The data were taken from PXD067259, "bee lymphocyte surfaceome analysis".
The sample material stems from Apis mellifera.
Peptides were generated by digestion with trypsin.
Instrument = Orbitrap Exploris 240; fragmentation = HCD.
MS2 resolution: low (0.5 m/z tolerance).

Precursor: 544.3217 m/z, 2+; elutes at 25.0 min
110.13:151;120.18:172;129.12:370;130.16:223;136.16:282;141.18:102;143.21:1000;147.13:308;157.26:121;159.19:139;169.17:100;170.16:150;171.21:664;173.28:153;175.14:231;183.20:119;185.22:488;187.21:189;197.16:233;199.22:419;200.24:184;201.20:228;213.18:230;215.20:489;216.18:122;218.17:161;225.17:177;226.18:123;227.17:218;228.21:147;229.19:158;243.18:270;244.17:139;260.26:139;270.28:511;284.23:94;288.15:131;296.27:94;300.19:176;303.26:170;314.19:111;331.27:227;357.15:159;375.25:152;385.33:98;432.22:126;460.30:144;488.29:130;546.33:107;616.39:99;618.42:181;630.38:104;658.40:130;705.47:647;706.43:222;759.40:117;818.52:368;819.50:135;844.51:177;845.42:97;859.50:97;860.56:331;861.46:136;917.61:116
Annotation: 147.13 -> y1, 218.17 -> y2, 331.27 -> y3, 460.30 -> y4, 618.42 -> y6, 705.47 -> y7, 818.52 -> y8, 917.61 -> y9, 171.21 -> b2, 270.28 -> b3, 129.12 -> y1-H2O, 201.20 -> y2-NH3, 143.21 -> a2, 706.43 -> y7+i, 819.50 -> y8+i
Candidates, best first:
1. GIVLSGTELAK (99%)
Modified residues: none | Molecular formula: C48H86N12O16 | Error: +0.3 ppm | Intensity explained: 38% | Organism: Apis mellifera